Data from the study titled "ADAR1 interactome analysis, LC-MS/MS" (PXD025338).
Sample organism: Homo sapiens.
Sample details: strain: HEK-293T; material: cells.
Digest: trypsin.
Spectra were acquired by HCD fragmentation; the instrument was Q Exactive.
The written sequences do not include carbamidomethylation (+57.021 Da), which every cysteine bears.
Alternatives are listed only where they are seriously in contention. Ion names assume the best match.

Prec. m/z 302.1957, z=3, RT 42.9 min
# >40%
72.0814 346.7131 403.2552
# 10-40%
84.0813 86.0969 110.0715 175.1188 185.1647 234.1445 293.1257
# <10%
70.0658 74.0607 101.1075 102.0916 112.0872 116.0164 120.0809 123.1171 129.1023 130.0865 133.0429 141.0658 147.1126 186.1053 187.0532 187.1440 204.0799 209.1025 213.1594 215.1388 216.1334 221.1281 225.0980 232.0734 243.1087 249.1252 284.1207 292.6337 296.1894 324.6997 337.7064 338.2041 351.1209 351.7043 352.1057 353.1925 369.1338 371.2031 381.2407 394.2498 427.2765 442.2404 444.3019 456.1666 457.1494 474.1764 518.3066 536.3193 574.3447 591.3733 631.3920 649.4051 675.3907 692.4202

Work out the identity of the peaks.
175.1188: y1 +R | 444.3019: y3 +LR | 591.3733: y4 +F | 296.1894: y4(2+) | 692.4202: y5 +T | 346.7131: y5(2+) | 403.2552: y6(2+) +L | 213.1594: b2 +VL | 427.2765: y3-NH3 | 574.3447: y4-NH3 | 675.3907: y5-NH3 | 337.7064: y5-H2O(2+) | 338.2041: y5-NH3(2+) | 394.2498: y6-H2O(2+) | 185.1647: a2 | 187.1440: internal LT-CO | 215.1388: internal LT | 221.1281: internal TF-CO | 249.1252: internal TF | 518.3066: internal TFLR | 72.0814: imm(V) | 74.0607: imm(T) | 86.0969: imm(L/I) | 112.0872: imm(R-NH3) | 120.0809: imm(F)

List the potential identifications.
VLTFLRR
Match confidence: confident

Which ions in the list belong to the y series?
y1, y3, y4, y5 and y6.

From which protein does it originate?
Heat shock protein 105 kDa (HSPH1, Q92598), residues 431 to 437.

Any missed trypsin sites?
The enzyme failed to cut after R6, giving a count of 1.

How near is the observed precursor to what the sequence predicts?
The theoretical value, m/z 302.1958, yields a relative error of -0.2 ppm.